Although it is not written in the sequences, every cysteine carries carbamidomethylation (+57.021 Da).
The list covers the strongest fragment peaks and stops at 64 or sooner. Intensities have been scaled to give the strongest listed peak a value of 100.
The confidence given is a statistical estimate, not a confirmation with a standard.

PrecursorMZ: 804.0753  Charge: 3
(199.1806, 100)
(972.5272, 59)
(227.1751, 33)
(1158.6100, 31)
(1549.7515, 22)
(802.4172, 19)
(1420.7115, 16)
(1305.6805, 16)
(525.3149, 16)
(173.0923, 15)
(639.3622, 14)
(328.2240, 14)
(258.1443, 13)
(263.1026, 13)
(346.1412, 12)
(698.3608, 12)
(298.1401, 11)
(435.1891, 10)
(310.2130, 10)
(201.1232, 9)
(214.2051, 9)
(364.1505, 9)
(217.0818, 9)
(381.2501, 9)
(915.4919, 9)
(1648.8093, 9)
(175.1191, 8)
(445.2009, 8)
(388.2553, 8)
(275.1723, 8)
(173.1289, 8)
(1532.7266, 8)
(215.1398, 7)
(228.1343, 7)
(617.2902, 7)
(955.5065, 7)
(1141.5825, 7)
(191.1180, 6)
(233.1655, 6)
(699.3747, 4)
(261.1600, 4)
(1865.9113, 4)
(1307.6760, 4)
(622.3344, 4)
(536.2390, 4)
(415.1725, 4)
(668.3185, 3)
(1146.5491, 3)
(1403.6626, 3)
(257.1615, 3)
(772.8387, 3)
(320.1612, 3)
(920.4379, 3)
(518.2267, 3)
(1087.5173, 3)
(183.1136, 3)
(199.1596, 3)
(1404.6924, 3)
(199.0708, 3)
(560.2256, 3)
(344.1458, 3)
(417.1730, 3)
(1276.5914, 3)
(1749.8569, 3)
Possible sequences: {"LITAFDTVEDFWGLYNHIQK": "very strong, 99%"}
Mods: none
Molecular formula: C114H164N26O32
Theoretical neutral mass: 2409.2005 Da
Share of listed intensity explained: 81%
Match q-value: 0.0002
Neutral mass: 2409.204 Da
Order not shown by the fragments: A4-D6, Q19-K20
Assigned peaks:
mz,ion
275.1723,y2 +QK
388.2553,y3 +I
525.3149,y4 +H
639.3622,y5 +N
802.4172,y6 +Y
915.4919,y7 +L
972.5272,y8 +G
1158.6100,y9 +W
1305.6805,y10 +F
1420.7115,y11 +D
1549.7515,y12 +E
1648.8093,y13 +V
1749.8569,y14 +T
227.1751,b2 +LI
328.2240,b3 +T
257.1615,y2-H2O
258.1443,y2-NH3
622.3344,y5-NH3
955.5065,y8-NH3
1141.5825,y9-NH3
1403.6626,y11-NH3
1532.7266,y12-NH3
310.2130,b3-H2O
381.2501,b4-H2O
1087.5173,b10-H2O
199.1806,a2
173.0923,TA internal
173.1289,TV-CO internal
183.1136,TV-H2O internal
199.0708,DT-H2O internal
201.1232,TV internal
215.1398,IT internal
217.0818,DT internal
263.1026,FD internal
320.1612,TAF internal
344.1458,VED internal
346.1412,FDT-H2O internal
364.1505,FDT internal
415.1725,YNH internal
435.1891,TAFD internal

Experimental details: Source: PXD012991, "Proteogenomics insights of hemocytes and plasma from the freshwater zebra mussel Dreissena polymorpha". Source species: Dreissena polymorpha. Cleaved with trypsin. Note that the instrument was Q Exactive.